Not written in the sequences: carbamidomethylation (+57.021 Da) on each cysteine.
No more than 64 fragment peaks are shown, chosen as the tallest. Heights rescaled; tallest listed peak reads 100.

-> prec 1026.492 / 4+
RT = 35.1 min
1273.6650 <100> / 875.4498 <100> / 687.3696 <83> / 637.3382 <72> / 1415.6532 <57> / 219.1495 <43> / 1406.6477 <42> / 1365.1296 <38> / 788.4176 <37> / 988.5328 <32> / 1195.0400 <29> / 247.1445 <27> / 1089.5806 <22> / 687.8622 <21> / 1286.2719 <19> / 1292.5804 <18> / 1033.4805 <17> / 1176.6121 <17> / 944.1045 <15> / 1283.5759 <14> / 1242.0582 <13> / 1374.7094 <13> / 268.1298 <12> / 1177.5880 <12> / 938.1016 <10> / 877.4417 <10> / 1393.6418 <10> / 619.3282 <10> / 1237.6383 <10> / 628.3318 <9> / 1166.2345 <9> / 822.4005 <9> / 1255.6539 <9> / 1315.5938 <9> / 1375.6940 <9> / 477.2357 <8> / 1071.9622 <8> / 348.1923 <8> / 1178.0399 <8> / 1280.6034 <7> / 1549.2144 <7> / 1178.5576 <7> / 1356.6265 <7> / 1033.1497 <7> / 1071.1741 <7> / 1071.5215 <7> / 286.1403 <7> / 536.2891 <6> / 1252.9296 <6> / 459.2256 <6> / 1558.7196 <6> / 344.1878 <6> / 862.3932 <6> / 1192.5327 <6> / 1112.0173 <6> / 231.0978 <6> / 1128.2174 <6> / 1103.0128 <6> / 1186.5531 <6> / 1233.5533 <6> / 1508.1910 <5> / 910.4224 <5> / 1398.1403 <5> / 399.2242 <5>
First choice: FVTEMNSYAQSLGLHHTHYGDPSGVTPSTLSTPSDQLK
Confidence: highly likely, 90%
Modifications: none | Molecular formula: C179H272N48O61S | Theoretical neutral mass: 4101.9378 Da | Share of listed intensity explained: 77% | Source protein: D-alanyl-D-alanine carboxypeptidase (FEAC_08450, A0A0D8FWD0) | Location: 191-228 | Taxon: Ferrimicrobium acidiphilum | Neutral mass: 4101.939 Da | Order taken from the database: F1-V2, M5-D21, P22-G24, P33-K38
Assignments:
687.3696 → y6
344.1878 → y6++
788.4176 → y7
875.4498 → y8
988.5328 → y9
1089.5806 → y10
1176.6121 → y11
1273.6650 → y12
637.3382 → y12++
1374.7094 → y13
687.8622 → y13++
1286.2719 → y36+++
247.1445 → b2
348.1923 → b3
477.2357 → b4
1195.0400 → b21++
1315.5938 → b24++
1365.1296 → b25++
910.4224 → b25+++
1415.6532 → b26++
944.1045 → b26+++
536.2891 → y10-H2O++
1255.6539 → y12-H2O
628.3318 → y12-H2O++
459.2256 → b4-H2O
1356.6265 → b25-NH3++
1406.6477 → b26-H2O++
1549.2144 → b29-H2O++
219.1495 → a2
231.0978 → int. TE
268.1298 → int. TPS-H2O
286.1403 → int. TPS
399.2242 → int. PSTL

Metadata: Organism: Ferrimicrobium acidiphilum DSM 19497. Conditions of this sample: strain: DSM 19497; material: cells. Protein cleavage by trypsin. The instrument in this experiment was Orbitrap Fusion; ions were fragmented by HCD.